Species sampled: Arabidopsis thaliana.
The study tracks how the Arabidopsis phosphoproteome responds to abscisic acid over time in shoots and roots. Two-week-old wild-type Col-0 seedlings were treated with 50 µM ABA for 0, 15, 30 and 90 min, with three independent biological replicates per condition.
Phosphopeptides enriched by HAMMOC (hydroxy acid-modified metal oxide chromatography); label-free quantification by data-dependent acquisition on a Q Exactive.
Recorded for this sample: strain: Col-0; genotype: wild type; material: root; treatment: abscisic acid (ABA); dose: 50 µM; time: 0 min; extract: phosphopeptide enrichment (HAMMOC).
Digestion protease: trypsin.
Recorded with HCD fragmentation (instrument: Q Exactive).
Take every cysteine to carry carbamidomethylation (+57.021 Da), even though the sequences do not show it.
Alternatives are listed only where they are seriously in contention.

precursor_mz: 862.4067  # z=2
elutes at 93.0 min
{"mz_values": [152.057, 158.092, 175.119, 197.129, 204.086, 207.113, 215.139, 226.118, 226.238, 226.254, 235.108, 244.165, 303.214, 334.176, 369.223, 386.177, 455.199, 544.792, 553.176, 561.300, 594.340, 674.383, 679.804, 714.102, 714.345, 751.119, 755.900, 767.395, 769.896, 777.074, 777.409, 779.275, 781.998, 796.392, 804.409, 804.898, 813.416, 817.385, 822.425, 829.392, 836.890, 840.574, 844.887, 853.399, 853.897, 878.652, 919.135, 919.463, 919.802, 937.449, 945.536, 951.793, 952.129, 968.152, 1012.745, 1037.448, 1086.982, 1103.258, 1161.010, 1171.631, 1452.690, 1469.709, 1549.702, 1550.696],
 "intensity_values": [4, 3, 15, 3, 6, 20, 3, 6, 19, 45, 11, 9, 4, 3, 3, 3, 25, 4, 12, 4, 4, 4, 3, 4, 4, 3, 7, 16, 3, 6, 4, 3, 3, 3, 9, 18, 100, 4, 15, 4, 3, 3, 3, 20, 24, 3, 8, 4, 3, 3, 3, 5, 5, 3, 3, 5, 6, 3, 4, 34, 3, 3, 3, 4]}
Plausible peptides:
#1 DRNS[+79.9663]PESAIISAIDR: 0.99
Modifications: phosphorylation on S4
Molecular formula: C67H115N22O29P
Theoretical neutral mass: 1722.7938 Da
Matched intensity: 50%
Bond coverage: 8 of 14
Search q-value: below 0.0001
Neutral mass: 1722.799 Da
Residues the ladder does not order: P5-E6, S7-I9, S11-D14
Assigned peaks: 158.09 -> y1-NH3 | 175.12 -> y1 | 386.18 -> b3 | 455.20 -> b4-H3PO4 | 553.18 -> b4 | 561.30 -> y5 | 674.38 -> y6 | 755.90 -> y14-H3PO4++ | 779.28 -> b6 | 804.90 -> y14++ | 813.42 -> parent-H3PO4++ | 853.40 -> parent-H2O++ | 853.90 -> parent-NH3++ | 945.54 -> y9 | 1171.63 -> y11 | 1452.69 -> y13 | 1549.70 -> b14 | 1550.70 -> b14 13C